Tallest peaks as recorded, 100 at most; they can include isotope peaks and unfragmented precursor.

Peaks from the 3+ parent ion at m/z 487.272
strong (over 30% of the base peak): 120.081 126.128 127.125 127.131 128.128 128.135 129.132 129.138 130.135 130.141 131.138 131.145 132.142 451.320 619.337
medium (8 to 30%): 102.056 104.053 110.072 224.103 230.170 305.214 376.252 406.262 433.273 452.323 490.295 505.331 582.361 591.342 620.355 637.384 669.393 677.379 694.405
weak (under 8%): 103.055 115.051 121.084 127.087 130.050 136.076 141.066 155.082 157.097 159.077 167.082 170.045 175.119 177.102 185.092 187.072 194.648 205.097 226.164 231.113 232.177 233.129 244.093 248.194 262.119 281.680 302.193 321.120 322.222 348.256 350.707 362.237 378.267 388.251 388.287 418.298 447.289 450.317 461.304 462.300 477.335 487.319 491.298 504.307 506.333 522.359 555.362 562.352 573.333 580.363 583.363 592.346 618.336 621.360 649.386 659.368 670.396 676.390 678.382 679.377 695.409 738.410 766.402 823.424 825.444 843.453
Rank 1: [TMTpro]-AGGEFGGEK[TMTpro]
Assignment confidence: very strong, 99%
Monoisotopic mass: 1458.7964 Da | Intensity explained: 80% | Bonds covered: 8 of 8 | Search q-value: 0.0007 | Observed mass: 1458.794 Da
Peak identities: imm. F 120.08; y1 451.32; b4 619.34; reporter ion 132.14; reporter ion 128.13; reporter ion 131.15; reporter ion 129.13; reporter ion 126.13; reporter ion 130.14; reporter ion 127.13; reporter ion 130.14; reporter ion 128.14; reporter ion 129.14; reporter ion 131.14; reporter ion 127.13; y4-NH3 677.38; y3-NH3 620.36; a4 591.34; b3 490.30; intact tag 305.21; imm. E 102.06; b1 376.25; y4 694.41; y1 isotope 452.32; b2 433.27; y3 637.38; imm. F isotope 121.08; y2-H2O++ 281.68; int. GE 187.07; int. GG 115.05; int. GE-CO 159.08; y2 580.36; y4-NH3 isotope 678.38; a4 isotope 592.35; int. FG 205.10; y3-NH3 isotope 621.36; y2-H2O 562.35; y1++ 226.16; a5 738.41; int. FG-CO 177.10; int. GGE 244.09; b3 isotope 491.30; b5 766.40; y4 isotope 695.41; a1 348.26; y4-H2O 676.39; b6 823.42; int. FGG 262.12; a3 462.30

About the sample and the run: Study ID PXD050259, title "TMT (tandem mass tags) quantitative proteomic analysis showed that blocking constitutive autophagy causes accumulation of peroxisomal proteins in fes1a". Organism: Arabidopsis thaliana. The sample: material: seedlings; medium: MS solid medium. The peptides come from proteins digested with trypsin. Run on Q Exactive HF, fragmented with HCD.